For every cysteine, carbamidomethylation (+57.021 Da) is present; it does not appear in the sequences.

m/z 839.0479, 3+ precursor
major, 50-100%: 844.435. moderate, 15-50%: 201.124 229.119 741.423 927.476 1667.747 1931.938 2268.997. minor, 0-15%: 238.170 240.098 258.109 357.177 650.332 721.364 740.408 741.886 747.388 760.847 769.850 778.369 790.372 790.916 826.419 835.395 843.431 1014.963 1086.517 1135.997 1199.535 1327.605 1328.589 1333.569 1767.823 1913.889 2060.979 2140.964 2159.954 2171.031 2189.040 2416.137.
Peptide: VEQEDFVMEGHGK(+4)T(ph)PPPGEESK(+4) - 0.90
Error: -0.3 ppm; Explained intensity: 60%; Backbone bonds with an ion: 7 of 21; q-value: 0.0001; Protein: Isoform 3 of Trinucleotide repeat-containing gene 6B protein (TNRC6B, Q9UPQ9-2); Protein positions: 16-37; Protein's organism: Homo sapiens; Precursor neutral mass: 2514.122 Da; Order not fixed by the main ion series: V1-E2, E4-F6, V7-T14, P17-E20, S21-K22
Matched peaks: a2 = 201.124 | b2 = 229.119 | y2 = 238.170 | int(EQ-H2O) = 240.098 | int(EQ) = 258.109 | b3 = 357.177 | y6 = 650.332 | y7 = 747.388 | y14-NH3++ = 760.847 | y8-H2O = 826.419 | y8 = 844.435 | y9-H3PO4 = 927.476 | y21-H2O++ = 1199.535 | y16 = 1767.823 | y18-H3PO4 = 1931.938 | y19-H3PO4 = 2060.979 | y19-H2O = 2140.964 | y20-H3PO4 = 2189.040 | y20-H2O = 2268.997

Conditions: Sample organism: Homo sapiens. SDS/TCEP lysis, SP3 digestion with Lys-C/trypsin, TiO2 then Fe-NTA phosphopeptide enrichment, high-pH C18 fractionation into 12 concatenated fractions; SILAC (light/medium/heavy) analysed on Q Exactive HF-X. Enzymatic digestion was performed using trypsin. MS/MS acquired on Q Exactive HF-X. Fragment peaks have been charge-reduced to 1+ wherever their charge could be determined.